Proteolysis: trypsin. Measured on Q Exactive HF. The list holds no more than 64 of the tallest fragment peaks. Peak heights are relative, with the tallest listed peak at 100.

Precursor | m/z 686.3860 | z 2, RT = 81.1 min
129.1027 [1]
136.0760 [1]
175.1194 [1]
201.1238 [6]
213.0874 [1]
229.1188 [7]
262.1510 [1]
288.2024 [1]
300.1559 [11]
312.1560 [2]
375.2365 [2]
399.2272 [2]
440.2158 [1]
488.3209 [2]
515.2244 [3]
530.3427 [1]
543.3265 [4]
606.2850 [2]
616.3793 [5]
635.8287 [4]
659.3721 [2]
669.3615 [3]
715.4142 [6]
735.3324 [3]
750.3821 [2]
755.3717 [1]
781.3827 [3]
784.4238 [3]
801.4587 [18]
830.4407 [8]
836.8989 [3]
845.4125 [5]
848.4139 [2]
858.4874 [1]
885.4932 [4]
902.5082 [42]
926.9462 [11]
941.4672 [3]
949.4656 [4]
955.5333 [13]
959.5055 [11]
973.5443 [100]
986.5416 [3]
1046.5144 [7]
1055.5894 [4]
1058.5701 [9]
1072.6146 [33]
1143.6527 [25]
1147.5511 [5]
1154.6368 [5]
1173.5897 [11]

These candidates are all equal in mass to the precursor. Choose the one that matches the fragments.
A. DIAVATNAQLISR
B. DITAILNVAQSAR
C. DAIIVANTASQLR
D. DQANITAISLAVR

DIAVATNAQLISR, candidate A. Matched fragment ions of the b and y series: 13 for A, 4 for B, 4 for C and 1 for D.

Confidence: 0.99
Identified fragments: 175.12 -> y1+ | 201.12 -> a2+ | 229.12 -> b2+ | 262.15 -> y2+ | 300.16 -> b3+ | 375.24 -> y3+ | 399.23 -> b4+ | 488.32 -> y4+ | 616.38 -> y5+ | 801.46 -> y7+ | 902.51 -> y8+ | 955.53 -> y9-H2O+ | 973.54 -> y9+ | 1055.59 -> y10-NH3+ | 1072.61 -> y10+ | 1143.65 -> y11+